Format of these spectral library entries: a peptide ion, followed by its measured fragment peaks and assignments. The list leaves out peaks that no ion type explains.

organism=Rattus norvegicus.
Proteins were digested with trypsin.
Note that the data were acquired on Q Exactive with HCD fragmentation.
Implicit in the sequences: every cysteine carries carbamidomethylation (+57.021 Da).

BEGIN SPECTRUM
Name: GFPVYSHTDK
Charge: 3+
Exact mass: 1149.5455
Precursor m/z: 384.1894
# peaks
> x=147.112 | relInt=10 | label=y1
> x=169.134 | relInt=75 | label=int PV-CO
> x=177.102 | relInt=100 | label=a2
> x=197.129 | relInt=18 | label=int PV
> x=205.098 | relInt=8 | label=b2
> x=225.099 | relInt=5 | label=int SH
> x=235.145 | relInt=5 | label=int VY-CO
> x=239.114 | relInt=4 | label=int HT
> x=262.140 | relInt=5 | label=y2
> x=263.140 | relInt=3 | label=int VY
> x=326.146 | relInt=3 | label=int SHT
> x=354.140 | relInt=5 | label=int HTD
> x=363.188 | relInt=8 | label=y3
> x=370.150 | relInt=4 | label=int YSH-H2O
> x=388.161 | relInt=5 | label=int YSH
> x=441.175 | relInt=2 | label=int SHTD
> x=482.234 | relInt=5 | label=y4-H2O
> x=489.207 | relInt=4 | label=int YSHT
> x=500.247 | relInt=9 | label=y4
> x=569.267 | relInt=2 | label=y5-H2O
> x=587.276 | relInt=15 | label=y5
> x=732.330 | relInt=9 | label=y6-H2O
> x=750.341 | relInt=32 | label=y6
> x=831.401 | relInt=2 | label=y7-H2O
> x=849.409 | relInt=15 | label=y7
END SPECTRUM
P(correct): 0.99

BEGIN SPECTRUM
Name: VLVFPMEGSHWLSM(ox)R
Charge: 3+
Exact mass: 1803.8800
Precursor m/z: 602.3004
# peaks
> x=175.118 | relInt=8 | label=y1
> x=185.165 | relInt=100 | label=a2
> x=213.160 | relInt=86 | label=b2
> x=312.228 | relInt=7 | label=b3
> x=345.187 | relInt=4 | label=y3-CH4SO
> x=358.140 | relInt=3 | label=int PME
> x=409.185 | relInt=4 | label=y3
> x=458.270 | relInt=4 | label=y4-CH4SO
> x=522.268 | relInt=6 | label=y4
> x=641.801 | relInt=8 | label=y11-CH4SO++
> x=644.349 | relInt=4 | label=y5-CH4SO
> x=673.801 | relInt=14 | label=y11++
> x=708.343 | relInt=5 | label=y5
> x=845.413 | relInt=3 | label=y6
> x=1054.501 | relInt=6 | label=y9-CH4SO
> x=1118.497 | relInt=6 | label=y9
> x=1282.587 | relInt=6 | label=y11-CH4SO
> x=1283.611 | relInt=4 | label=b11
> x=1346.599 | relInt=5 | label=y11
END SPECTRUM
P(correct): 0.99

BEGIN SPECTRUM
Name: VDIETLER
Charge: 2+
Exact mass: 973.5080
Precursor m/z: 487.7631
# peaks
> x=158.093 | relInt=15 | label=y1-NH3
> x=175.119 | relInt=100 | label=y1
> x=187.108 | relInt=37 | label=a2
> x=215.103 | relInt=33 | label=b2
> x=518.293 | relInt=67 | label=y4
> x=629.330 | relInt=20 | label=y5-H2O
> x=647.338 | relInt=68 | label=y5
> x=760.419 | relInt=66 | label=y6
> x=875.442 | relInt=67 | label=y7
END SPECTRUM
P(correct): 0.99